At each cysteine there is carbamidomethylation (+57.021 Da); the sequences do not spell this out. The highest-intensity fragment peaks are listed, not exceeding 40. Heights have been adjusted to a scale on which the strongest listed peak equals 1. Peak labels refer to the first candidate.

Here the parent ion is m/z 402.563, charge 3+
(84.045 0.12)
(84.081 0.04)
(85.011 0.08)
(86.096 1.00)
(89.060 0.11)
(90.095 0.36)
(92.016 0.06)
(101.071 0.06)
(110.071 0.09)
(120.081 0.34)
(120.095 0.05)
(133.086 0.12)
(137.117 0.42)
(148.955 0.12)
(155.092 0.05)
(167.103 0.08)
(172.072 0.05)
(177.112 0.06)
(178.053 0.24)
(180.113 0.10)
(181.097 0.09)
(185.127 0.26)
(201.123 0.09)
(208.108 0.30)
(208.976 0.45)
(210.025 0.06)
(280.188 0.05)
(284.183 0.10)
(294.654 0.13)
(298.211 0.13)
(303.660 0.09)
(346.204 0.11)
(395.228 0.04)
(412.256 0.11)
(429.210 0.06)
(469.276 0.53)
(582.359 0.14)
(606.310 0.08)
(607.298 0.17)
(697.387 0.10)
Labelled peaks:
y1 +R(+10): 185.127
y2 +L: 298.211
y3 +N: 412.256
y4 +G: 469.276
y5 +L: 582.359
y6 +D: 697.387
y3-NH3: 395.228
b2-H2O: 208.108
b5-H2O: 606.310
b5-NH3: 607.298
b5-H2O²⁺: 303.660
a1: 101.071
internal GN: 172.072
internal FK(+8): 284.183
immonium Q-NH3: 84.045
immonium L/I: 86.096
immonium F: 120.081
Candidate: QPFK(+8)DLGNLR(+10) - 0.99
Mods: a heavy SILAC label on K4 and a heavy SILAC label on R10
Elemental formula: C41[13C]12H86N10[15N]6O15
Calculated monoisotopic mass: 1204.6683 Da
Matched intensity: 54%
Organism: Homo sapiens
Measured neutral mass: 1204.667 Da
Stretches of unproven order: Q1-K4

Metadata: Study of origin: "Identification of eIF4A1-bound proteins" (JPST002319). The sample under study is from Homo sapiens. The sample: strain: HEK293; material: cells; extract: streptavidin pulldown; silac mix: light naive cells vs heavy SBP-tagged eIF4A1-expressing cells. Digestion: trypsin. Note that the instrument was Q Exactive.